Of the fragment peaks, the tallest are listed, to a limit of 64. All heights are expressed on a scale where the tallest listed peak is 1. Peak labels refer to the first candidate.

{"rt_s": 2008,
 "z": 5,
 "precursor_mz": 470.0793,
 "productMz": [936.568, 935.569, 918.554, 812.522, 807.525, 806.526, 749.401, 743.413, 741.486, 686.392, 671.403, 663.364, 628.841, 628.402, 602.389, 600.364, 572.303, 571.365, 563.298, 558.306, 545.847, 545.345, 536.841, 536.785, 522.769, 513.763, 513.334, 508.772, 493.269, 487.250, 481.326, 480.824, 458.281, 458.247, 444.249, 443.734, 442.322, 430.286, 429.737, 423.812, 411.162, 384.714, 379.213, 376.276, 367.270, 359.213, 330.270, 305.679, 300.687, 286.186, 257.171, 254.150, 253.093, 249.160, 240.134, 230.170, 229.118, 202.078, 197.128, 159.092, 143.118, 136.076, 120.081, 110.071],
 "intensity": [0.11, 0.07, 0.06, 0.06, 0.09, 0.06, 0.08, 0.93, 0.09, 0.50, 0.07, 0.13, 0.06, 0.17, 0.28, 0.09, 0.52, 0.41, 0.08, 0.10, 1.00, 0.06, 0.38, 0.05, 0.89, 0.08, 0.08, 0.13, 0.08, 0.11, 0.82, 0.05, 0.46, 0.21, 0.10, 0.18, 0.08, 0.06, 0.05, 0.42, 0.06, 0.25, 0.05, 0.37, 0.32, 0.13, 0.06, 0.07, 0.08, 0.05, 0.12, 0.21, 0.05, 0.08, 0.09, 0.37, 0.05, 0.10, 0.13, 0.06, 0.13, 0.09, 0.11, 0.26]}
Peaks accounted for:
m/z 376.276: y1+ +K[TMT6plex]
m/z 367.270: y2++ +K[TMT6plex]
m/z 423.812: y3++ +L
m/z 481.326: y4++ +D
m/z 545.847: y5++ +E
m/z 602.389: y6++ +L
m/z 411.162: b4+
m/z 384.714: b5++ +K[TMT6plex]
m/z 458.247: b6++ +F
m/z 522.769: b7++ +E
m/z 572.303: b8++ +V
m/z 628.841: b9++ +L
m/z 536.841: y5-H2O++
m/z 513.763: b7-H2O++
m/z 563.298: b8-H2O++
m/z 229.118: internal-EV
m/z 253.093: internal-HD
m/z 749.401: internal-DK[TMT6plex]FE
m/z 110.071: imm(H)
m/z 120.081: imm(F)
m/z 230.170: intact tag
Ranking:
1. ASHDK[TMT6plex]FEVLEDLK[TMT6plex]K[TMT6plex]: 99%
Elemental formula: C98[13C]12H179N22[15N]3O30
Precursor error: +1.6 ppm
Intensity explained: 53%
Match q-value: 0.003
Precursor neutral mass: 2345.360 Da
Order taken from the database: A1-D4

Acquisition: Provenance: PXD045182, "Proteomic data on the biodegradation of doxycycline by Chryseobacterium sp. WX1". Taxonomy: Chryseobacterium sp. P567. The sample: strain: WX1; material: cells; time: 24 h; medium: doxycycline degradation medium. Protease: trypsin. Instrument: Orbitrap Exploris 480, HCD.